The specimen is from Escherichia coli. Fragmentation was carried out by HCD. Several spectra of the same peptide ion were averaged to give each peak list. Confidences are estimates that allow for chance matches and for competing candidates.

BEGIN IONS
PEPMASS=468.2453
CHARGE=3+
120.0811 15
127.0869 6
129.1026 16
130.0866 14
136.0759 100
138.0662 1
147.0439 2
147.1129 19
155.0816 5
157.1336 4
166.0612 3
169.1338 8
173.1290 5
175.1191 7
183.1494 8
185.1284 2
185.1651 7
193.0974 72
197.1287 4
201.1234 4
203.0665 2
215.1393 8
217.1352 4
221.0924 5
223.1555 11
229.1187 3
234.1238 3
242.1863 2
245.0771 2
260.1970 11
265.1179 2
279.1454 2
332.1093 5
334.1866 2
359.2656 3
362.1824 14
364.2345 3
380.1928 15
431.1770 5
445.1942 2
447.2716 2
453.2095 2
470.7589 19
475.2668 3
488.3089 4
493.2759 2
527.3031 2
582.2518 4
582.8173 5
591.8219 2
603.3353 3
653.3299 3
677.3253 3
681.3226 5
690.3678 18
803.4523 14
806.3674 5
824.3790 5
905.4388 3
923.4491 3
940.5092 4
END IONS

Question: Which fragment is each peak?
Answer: 129.1026 is y1-H2O, 130.0866 is y1-NH3, 136.0759 is Y immonium, 147.1129 is y1, 173.1290 is int(IS-CO), 193.0974 is a2, 201.1234 is int(IS), 203.0665 is int(SD), 221.0924 is b2, 229.1187 is int(EV), 242.1863 is y2-H2O, 245.0771 is int(DE), 260.1970 is y2, 332.1093 is int(SDE), 359.2656 is y3, 362.1824 is int(EIH-H2O), 364.2345 is int(IHI), 380.1928 is int(EIH), 431.1770 is int(SDEV), 445.1942 is int(ISDE), 453.2095 is int(HISD), 470.7589 is y8²⁺, 488.3089 is y4, 493.2759 is int(EIHI), 527.3031 is y9²⁺, 582.8173 is y10-H2O²⁺, 591.8219 is y10²⁺, 603.3353 is y5, 690.3678 is y6, 803.4523 is y7, 940.5092 is y8

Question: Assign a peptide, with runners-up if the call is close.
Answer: GYEIHISDEVLK
Estimated confidence: 0.99

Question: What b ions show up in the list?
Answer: b2.

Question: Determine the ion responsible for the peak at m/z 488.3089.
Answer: The m/z 488.3089 peak is y4, meaning the last 4 residues (EVLK), charge 1+.

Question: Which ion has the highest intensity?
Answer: m/z 136.0759 represents Y immonium, namely the immonium ion of tyrosine.

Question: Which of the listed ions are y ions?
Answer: y1, y2, y3, y4, y5, y6, y7, y8, y9 and y10.